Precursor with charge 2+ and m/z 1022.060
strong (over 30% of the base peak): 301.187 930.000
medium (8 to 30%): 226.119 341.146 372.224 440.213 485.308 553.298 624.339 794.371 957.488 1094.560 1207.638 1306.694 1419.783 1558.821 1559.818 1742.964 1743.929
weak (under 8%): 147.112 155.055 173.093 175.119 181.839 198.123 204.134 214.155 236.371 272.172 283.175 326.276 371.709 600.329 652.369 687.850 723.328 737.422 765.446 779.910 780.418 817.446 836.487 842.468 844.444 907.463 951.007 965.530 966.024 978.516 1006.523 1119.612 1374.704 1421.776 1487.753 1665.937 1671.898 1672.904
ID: LAPQDVIVLHDELDLAPGK - 0.99
Modifications: none
Calculated mass: 2042.1048 Da
Explained intensity: 86%
Backbone bonds with an ion: 15 of 18
Taxon: Paracoccus denitrificans
Observed mass: 2042.105 Da
Residues the ladder does not order: P3-Q4, D5-V6, E12-L13
Fragment assignments: 147.112 = y1, 198.123 = internal PQ-CO, 204.134 = y2, 226.119 = internal PQ, 283.175 = y3-H2O, 301.187 = y3, 341.146 = internal PQD, 372.224 = y4, 440.213 = internal PQDV, 485.308 = y5, 553.298 = internal PQDVI, 600.329 = y6, 624.339 = b6, 652.369 = internal PQDVIV, 737.422 = b7, 779.910 = b14++, 780.418 = b14++ isotope, 817.446 = y15++, 836.487 = b8, 842.468 = y8, 930.000 = y17++, 957.488 = y9, 965.530 = y18++, 966.024 = y18++ isotope, 1094.560 = y10, 1207.638 = y11, 1306.694 = y12, 1419.783 = y13, 1558.821 = b14, 1559.818 = b14 isotope, 1671.898 = b15, 1672.904 = b15 isotope, 1742.964 = b16, 1743.929 = y16-H2O

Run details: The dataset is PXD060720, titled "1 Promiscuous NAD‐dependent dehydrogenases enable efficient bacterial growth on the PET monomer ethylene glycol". The sample is from Paracoccus denitrificans SD1. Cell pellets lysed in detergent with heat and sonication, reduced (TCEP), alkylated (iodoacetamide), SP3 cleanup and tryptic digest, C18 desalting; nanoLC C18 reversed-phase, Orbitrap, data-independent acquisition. Experimental condition: material: cells. Proteins were subjected to digestion with trypsin. These are HCD spectra acquired on Orbitrap Exploris 480.